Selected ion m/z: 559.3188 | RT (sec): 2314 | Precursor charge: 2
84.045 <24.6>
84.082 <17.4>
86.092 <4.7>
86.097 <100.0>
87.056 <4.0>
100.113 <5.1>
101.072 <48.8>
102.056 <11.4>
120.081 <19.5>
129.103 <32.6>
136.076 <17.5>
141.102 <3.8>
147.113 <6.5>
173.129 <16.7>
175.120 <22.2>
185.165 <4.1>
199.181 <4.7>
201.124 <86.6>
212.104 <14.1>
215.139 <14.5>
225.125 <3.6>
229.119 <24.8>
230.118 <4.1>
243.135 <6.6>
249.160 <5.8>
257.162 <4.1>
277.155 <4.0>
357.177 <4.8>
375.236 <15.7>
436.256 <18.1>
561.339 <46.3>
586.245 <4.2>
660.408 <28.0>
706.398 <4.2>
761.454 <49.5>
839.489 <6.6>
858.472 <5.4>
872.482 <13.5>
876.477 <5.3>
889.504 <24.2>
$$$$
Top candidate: DLQTVSVTVR (prob. 99%)
Modified residues: none | Molecular formula: C47H84N14O17 | Calculated monoisotopic mass: 1116.6139 Da | Precursor error: +8.2 ppm | Bonds covered: 6 of 9 | From protein: Prohibitin-1, mitochondrial (phbA, Q54GI9) | Precursor neutral mass: 1116.623 Da | Stretches of unproven order: D1-L2, S6-V7, T8-V9
What each peak is: {"84.045": "imm(Q-NH3)", "86.097": "imm(L/I)", "101.072": "imm(Q)", "175.120": "y1", "201.124": "a2", "229.119": "b2", "257.162": "y2-NH3", "357.177": "b3", "375.236": "y3", "436.256": "y8-H2O^2+", "561.339": "y5", "660.408": "y6", "761.454": "y7", "872.482": "y8-NH3", "889.504": "y8"}

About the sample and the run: Organism: Dictyostelium discoideum. Proteins were subjected to digestion with trypsin. Recorded with HCD fragmentation (instrument: Q Exactive).